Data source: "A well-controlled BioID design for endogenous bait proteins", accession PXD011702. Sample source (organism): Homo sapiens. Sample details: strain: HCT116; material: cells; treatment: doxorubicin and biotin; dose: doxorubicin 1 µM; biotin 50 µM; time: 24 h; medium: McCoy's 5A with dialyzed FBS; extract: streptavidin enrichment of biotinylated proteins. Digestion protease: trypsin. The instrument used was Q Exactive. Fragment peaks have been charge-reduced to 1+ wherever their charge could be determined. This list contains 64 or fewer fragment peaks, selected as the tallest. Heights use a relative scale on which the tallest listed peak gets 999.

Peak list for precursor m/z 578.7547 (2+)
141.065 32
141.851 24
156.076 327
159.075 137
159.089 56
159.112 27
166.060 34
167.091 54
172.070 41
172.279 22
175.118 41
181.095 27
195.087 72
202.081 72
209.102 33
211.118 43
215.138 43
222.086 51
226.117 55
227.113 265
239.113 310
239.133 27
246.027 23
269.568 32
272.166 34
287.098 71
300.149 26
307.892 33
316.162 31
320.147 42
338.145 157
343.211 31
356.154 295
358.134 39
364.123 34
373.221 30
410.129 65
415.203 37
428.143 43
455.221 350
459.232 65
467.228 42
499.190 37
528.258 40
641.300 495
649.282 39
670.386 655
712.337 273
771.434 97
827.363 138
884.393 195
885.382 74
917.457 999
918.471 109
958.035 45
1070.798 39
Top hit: ASNGDAWVEAH (0.99)
Calculated monoisotopic mass: 1155.4945 Da | Mass error: +0.3 ppm | Matched intensity: 46% | Bond coverage: 9 of 10 | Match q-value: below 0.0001 | Order not fixed by the main ion series: A1-S2
Peak labels:
141.065 32 b2-H2O
141.851 24 ?
156.076 327 y1
159.075 137 b2
159.089 56 imm W
159.112 27 ?
166.060 34 ?
167.091 54 ?
172.070 41 int NG
172.279 22 ?
175.118 41 ?
181.095 27 ?
195.087 72 ?
202.081 72 int SN
209.102 33 y2-H2O
211.118 43 ?
215.138 43 ?
222.086 51 ?
226.117 55 ?
227.113 265 y2
239.113 310 ?
239.133 27 ?
246.027 23 ?
269.568 32 ?
272.166 34 ?
287.098 71 int NGD
300.149 26 ?
307.892 33 ?
316.162 31 ?
320.147 42 ?
338.145 157 y3-H2O
343.211 31 ?
356.154 295 y3
358.134 39 int NGDA
364.123 34 ?
373.221 30 ?
410.129 65 ?
415.203 37 ?
428.143 43 b5-NH3
455.221 350 y4
459.232 65 ?
467.228 42 ?
499.190 37 ?
528.258 40 ?
641.300 495 y5
649.282 39 ?
670.386 655 ?
712.337 273 y6
771.434 97 ?
827.363 138 y7
884.393 195 y8
885.382 74 ?
917.457 999 ?
918.471 109 ?
958.035 45 ?
1070.798 39 ?